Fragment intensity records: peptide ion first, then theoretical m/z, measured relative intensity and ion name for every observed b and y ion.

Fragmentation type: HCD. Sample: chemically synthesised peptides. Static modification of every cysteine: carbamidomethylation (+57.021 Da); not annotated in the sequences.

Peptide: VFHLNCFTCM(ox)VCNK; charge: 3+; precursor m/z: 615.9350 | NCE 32
147.113|0.32 [y1] 247.144|0.07 [b2] 261.156|0.43 [y2] 306.169|0.04 [b5²⁺] 384.203|0.70 [b3] 386.184|0.23 [b6²⁺] 414.164|0.23 [y6²⁺] 421.186|1.00 [y3] 459.718|0.04 [b7²⁺] 464.688|0.08 [y7²⁺]
497.287|0.27 [b4] 510.242|0.17 [b8²⁺] 520.255|0.72 [y4] 611.330|0.49 [b5] 667.290|0.67 [y5] 771.361|0.74 [b6] 827.321|0.78 [y6] 918.429|0.22 [b7] 928.369|0.63 [y7] 1019.477|0.08 [b8]
1179.507|0.03 [b9] 1349.510|0.02 [y10]

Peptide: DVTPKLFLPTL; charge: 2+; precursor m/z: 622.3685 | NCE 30
132.102|0.09 [y1] 215.103|0.39 [b2] 233.150|0.16 [y2] 316.150|0.16 [b3] 330.202|1.00 [y3] 443.286|0.08 [y4] 457.771|0.02 [b8²⁺] 464.797|0.03 [y8²⁺] 556.821|0.02 [b10²⁺] 590.355|0.02 [y5]
654.382|0.07 [b6] 801.451|0.22 [b7] 914.535|0.46 [b8] 928.587|0.19 [y8] 1029.634|0.08 [y9] 1112.635|0.03 [b10]

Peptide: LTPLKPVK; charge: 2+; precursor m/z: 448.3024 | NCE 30
147.113|0.07 [y1] 215.139|0.23 [b2] 341.237|1.00 [y6²⁺] 343.234|0.32 [y3] 391.760|0.09 [y7²⁺] 471.329|0.12 [y4] 553.371|0.02 [b5] 584.413|0.09 [y5] 681.466|0.68 [y6] 782.513|0.03 [y7]

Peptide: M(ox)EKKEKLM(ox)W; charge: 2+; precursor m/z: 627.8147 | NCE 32
205.097|0.41 [y1] 277.085|0.39 [b2] 352.133|0.66 [y2] 405.180|0.24 [b3] 452.252|0.24 [b7²⁺] 489.776|0.37 [y7²⁺] 525.770|1.00 [b8²⁺] 554.297|0.24 [y8²⁺] 593.312|0.32 [y4] 722.354|0.27 [y5]
790.413|0.24 [b6] 850.449|0.51 [y6] 903.497|0.37 [b7] 978.544|0.51 [y7]

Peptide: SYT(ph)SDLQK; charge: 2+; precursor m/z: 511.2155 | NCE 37
147.113|0.69 [y1] 251.103|0.47 [b2] 275.171|0.53 [y2] 388.255|0.68 [y3] 432.117|0.07 [b3] 503.282|0.38 [y4] 590.314|1.00 [y5] 634.176|0.05 [b5]

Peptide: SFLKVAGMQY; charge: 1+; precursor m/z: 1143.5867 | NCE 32
235.108|0.52 [b2] 310.140|0.07 [y2] 348.192|0.40 [b3] 476.287|0.20 [b4] 575.355|1.00 [b5] 646.392|0.51 [b6] 668.307|0.06 [y6] 703.414|0.15 [b7] 796.402|0.18 [y7] 834.454|0.17 [b8]
909.486|0.07 [y8] 962.513|0.09 [b9]

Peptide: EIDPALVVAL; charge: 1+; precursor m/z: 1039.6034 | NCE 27
302.207|0.02 [y3] 358.161|0.06 [b3] 455.214|0.01 [b4] 514.360|0.01 [y5] 526.251|0.26 [b5] 639.335|0.58 [b6] 682.450|0.09 [y7] 738.403|1.00 [b7] 837.472|0.47 [b8] 908.509|0.16 [b9]

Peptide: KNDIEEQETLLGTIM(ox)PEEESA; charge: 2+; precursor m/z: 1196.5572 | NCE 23
358.172|0.01 [b3] 435.172|0.03 [y4] 471.256|0.06 [b4] 600.299|0.07 [b5] 661.268|1.00 [y6] 729.341|0.09 [b6] 808.303|0.44 [y7] 857.400|0.12 [b7] 866.427|0.04 [b15²⁺] 921.387|0.09 [y8]
979.475|0.04 [b17²⁺] 986.443|0.13 [b8] 1022.435|0.07 [y9] 1043.996|0.10 [b18²⁺] 1079.456|0.50 [y10] 1087.490|0.12 [b9] 1108.517|0.18 [b19²⁺] 1152.033|0.10 [b20²⁺] 1192.540|0.26 [y11] 1200.574|0.31 [b10]
1305.624|0.04 [y12] 1313.658|0.40 [b11] 1370.680|0.04 [b12] 1406.672|0.01 [y13] 1471.728|0.03 [b13] 1584.812|0.03 [b14]

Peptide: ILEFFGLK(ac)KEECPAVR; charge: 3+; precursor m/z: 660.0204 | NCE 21
227.175|0.20 [b2] 356.218|0.06 [b3] 442.277|0.05 [y4] 494.748|0.03 [y8²⁺] 503.286|0.02 [b4] 579.800|0.04 [y9²⁺] 602.308|0.05 [y5] 624.355|0.02 [b10²⁺] 636.342|0.03 [y10²⁺] 650.355|0.03 [b5]
664.853|0.20 [y11²⁺] 688.877|0.04 [b11²⁺] 731.350|0.02 [y6] 738.387|0.22 [y12²⁺] 768.892|0.02 [b12²⁺] 811.922|0.33 [y13²⁺] 860.393|0.02 [y7] 876.443|1.00 [y14²⁺] 932.985|0.23 [y15²⁺] 990.566|0.01 [b8]

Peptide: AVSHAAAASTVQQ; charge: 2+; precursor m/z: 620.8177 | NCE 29
147.076|1.00 [y1] 171.113|0.02 [b2] 275.135|0.83 [y2] 340.180|0.07 [b8²⁺] 374.203|0.09 [y3] 383.696|0.02 [b9²⁺] 395.204|0.09 [b4] 434.220|0.06 [b10²⁺] 466.241|0.27 [b5] 475.251|0.10 [y4]
483.754|0.02 [b11²⁺] 537.278|0.29 [b6] 562.283|0.04 [y5] 608.315|0.45 [b7] 633.320|0.01 [y6] 679.352|0.70 [b8] 766.384|0.28 [b9] 867.432|0.34 [b10] 966.500|0.31 [b11] 1070.522|0.01 [y11]
1094.559|0.37 [b12]

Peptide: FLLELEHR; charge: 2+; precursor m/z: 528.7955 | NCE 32
175.119|0.12 [y1] 261.160|0.45 [b2] 277.656|0.02 [y4²⁺] 312.178|0.23 [y2] 342.177|0.02 [y5²⁺] 374.244|0.04 [b3] 398.719|0.21 [y6²⁺] 441.220|0.12 [y3] 455.261|0.10 [y7²⁺] 503.286|0.02 [b4]
554.305|0.35 [y4] 683.347|0.51 [y5] 796.431|1.00 [y6] 909.515|0.09 [y7]

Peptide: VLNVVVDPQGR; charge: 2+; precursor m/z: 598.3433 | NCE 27
175.119|0.01 [y1] 213.160|0.24 [b2] 327.203|0.53 [b3] 426.271|0.37 [b4] 457.252|0.54 [y4] 492.267|0.03 [y9²⁺] 525.340|0.15 [b5] 548.809|0.01 [y10²⁺] 572.279|0.26 [y5] 624.408|0.03 [b6]
671.347|0.71 [y6] 739.435|0.01 [b7] 770.416|1.00 [y7] 869.484|0.23 [y8] 983.527|0.37 [y9] 1096.611|0.01 [y10]